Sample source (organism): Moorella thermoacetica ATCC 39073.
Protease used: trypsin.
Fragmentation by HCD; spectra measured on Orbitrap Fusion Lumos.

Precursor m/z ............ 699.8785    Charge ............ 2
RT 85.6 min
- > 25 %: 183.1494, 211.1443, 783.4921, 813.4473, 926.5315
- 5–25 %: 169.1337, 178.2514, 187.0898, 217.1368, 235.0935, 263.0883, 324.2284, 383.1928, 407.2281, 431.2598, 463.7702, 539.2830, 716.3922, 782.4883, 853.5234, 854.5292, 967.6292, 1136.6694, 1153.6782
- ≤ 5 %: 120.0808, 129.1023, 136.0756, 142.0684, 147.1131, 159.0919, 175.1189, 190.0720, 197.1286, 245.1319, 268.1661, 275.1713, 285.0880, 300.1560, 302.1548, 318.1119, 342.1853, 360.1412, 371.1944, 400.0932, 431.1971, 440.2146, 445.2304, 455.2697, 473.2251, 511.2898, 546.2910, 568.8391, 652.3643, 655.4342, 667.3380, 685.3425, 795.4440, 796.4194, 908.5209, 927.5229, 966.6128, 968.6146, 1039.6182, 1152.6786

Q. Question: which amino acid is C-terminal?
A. The residue is lysine (K).

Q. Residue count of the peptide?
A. Number of residues: 13.

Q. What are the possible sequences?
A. {"MMPILPGLDGVQK": "99%"}

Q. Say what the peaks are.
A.
  129.1023 y(1)-H2O
  147.1131 y(1)
  183.1494 internal PI-CO
  211.1443 internal PI
  235.0935 a(2)
  263.0883 b(2)
  268.1661 internal LPG
  275.1713 y(2)
  324.2284 internal PIL
  342.1853 internal MPI
  360.1412 b(3)
  383.1928 internal PGLD
  407.2281 y(8)^2+
  431.2598 y(4)
  440.2146 internal PGLDG
  445.2304 a(4)
  455.2697 internal MPIL
  463.7702 y(9)^2+
  473.2251 b(4)
  539.2830 internal PGLDGV
  546.2910 y(5)
  568.8391 y(11)^2+
  716.3922 y(7)
  795.4440 y(8)-H2O
  796.4194 y(8)-NH3
  813.4473 y(8)
  908.5209 y(9)-H2O
  926.5315 y(9)
  1039.6182 y(10)
  1136.6694 y(11)